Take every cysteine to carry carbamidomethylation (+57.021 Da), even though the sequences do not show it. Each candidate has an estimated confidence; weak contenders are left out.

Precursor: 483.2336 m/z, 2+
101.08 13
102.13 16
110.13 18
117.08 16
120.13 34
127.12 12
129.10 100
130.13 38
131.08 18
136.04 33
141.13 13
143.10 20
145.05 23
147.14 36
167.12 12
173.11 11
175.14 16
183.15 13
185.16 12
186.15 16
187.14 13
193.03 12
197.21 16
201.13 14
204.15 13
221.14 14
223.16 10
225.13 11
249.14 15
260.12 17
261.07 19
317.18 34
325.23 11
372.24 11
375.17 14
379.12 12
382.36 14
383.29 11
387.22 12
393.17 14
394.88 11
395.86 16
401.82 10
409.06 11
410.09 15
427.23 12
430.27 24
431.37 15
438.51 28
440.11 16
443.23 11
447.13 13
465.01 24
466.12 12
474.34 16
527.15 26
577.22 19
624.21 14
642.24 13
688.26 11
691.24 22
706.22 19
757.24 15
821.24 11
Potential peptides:
#1 SGDEM(+15.99)IGLK	99%
PTMs: oxidation on M5 | Calculated monoisotopic mass: 964.4535 Da | Precursor mass error: -0.9 ppm | Intensity explained: 30%
What each peak is: a2 at 117.08 | b2-H2O at 127.12 | y1-H2O at 129.10 | b2 at 145.05 | y1 at 147.14 | y2 or b3 at 260.12 | y3 at 317.18 | y4 at 430.27 | prec-H2O++ at 474.34 | y5 at 577.22 | b7-H2O at 688.26 | b7 at 706.22 | y7 at 821.24

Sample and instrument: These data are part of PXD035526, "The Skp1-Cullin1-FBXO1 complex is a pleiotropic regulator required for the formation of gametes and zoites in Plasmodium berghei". Biological source: Plasmodium berghei anka. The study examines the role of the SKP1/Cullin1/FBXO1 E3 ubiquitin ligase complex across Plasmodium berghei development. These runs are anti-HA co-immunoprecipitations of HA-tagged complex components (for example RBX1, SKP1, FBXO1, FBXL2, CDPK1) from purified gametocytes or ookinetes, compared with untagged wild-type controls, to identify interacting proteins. Experimental condition: strain: ANKA; extract: anti-HA co-immunoprecipitation. Fragment masses are of low resolution, good to about 0.5 m/z.